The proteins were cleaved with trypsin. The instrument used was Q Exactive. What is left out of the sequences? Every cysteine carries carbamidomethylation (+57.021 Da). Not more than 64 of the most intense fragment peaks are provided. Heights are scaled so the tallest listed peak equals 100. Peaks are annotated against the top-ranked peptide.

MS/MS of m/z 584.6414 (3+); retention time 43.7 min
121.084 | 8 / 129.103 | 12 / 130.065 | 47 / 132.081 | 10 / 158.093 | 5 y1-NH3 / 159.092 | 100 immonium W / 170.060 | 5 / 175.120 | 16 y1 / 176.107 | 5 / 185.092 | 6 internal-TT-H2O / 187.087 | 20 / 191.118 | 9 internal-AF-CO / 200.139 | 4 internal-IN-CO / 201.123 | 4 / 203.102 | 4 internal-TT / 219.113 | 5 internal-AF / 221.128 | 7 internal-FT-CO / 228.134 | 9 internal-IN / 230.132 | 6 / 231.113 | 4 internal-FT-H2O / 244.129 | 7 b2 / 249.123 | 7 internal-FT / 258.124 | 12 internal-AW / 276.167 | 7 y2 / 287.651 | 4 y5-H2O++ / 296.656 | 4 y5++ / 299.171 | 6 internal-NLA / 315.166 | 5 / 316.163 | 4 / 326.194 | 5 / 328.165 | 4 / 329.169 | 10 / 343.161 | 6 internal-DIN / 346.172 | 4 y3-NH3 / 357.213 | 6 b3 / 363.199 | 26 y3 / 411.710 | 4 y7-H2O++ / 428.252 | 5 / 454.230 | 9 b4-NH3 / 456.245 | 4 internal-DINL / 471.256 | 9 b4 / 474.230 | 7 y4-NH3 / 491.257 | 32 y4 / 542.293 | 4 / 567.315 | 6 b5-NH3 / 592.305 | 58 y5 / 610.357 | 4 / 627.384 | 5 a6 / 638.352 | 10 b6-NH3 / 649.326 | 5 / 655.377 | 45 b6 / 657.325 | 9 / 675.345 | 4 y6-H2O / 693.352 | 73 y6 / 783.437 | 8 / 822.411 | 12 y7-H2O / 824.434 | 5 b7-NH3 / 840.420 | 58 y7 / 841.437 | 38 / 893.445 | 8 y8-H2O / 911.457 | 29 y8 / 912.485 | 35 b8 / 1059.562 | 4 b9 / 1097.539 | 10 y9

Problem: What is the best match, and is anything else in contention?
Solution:
- KDINLAWAFTTQSTR (confidence 0.99)

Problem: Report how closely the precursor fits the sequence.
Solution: Theoretical m/z 584.6407; mass error +1.2 ppm.

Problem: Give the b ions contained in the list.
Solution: b2, b3, b4, b6, b8 and b9.

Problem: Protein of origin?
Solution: Lipoprotein (MXAN_7039, Q1CWS1), residues 506 to 520.

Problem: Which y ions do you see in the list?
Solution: y1, y2, y3, y4, y5, y6, y7, y8 and y9.